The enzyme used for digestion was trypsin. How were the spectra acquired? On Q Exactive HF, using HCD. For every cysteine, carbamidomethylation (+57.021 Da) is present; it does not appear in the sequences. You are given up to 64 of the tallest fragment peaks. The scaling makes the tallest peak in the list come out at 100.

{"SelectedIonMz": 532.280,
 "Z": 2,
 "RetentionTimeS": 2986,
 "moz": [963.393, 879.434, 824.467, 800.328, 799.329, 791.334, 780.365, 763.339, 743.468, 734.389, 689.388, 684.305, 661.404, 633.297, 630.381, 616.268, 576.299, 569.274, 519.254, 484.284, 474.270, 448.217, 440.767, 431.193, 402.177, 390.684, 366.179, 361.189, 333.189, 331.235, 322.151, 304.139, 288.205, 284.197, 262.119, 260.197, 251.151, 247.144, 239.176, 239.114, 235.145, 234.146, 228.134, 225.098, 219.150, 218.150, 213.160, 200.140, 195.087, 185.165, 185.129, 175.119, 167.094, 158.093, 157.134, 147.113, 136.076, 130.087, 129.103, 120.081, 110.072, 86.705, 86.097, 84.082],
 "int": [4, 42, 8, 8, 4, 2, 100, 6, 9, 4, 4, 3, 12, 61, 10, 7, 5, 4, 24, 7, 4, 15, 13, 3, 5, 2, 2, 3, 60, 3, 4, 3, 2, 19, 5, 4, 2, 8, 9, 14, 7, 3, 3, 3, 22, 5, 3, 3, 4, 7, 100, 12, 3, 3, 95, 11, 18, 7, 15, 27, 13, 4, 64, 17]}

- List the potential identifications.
  ALVFNADGTR (prob. 0.99)

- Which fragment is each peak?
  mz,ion
175.119,y1
333.189,y3
448.217,y4
519.254,y5
633.297,y6
780.365,y7
390.684,y7^2+
879.434,y8
185.129,b2
284.197,b3
158.093,y1-NH3
431.193,y4-NH3
616.268,y6-NH3
763.339,y7-NH3
157.134,a2
185.165,internal LV-CO
213.160,internal LV
219.150,internal VF-CO
247.144,internal VF
262.119,internal FN
361.189,internal VFN
474.270,internal LVFN
86.097,immonium L/I
120.081,immonium F

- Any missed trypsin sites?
  No missed cleavages.

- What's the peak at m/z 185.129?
  The peak at m/z 185.129 is assigned to b2, which represents the first 2 residues (AL), charge 1+.

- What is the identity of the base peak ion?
  The ion y7 gives the peak at m/z 780.365; it corresponds to the last 7 residues (FNADGTR), charge 1+.

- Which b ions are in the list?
  b2 and b3.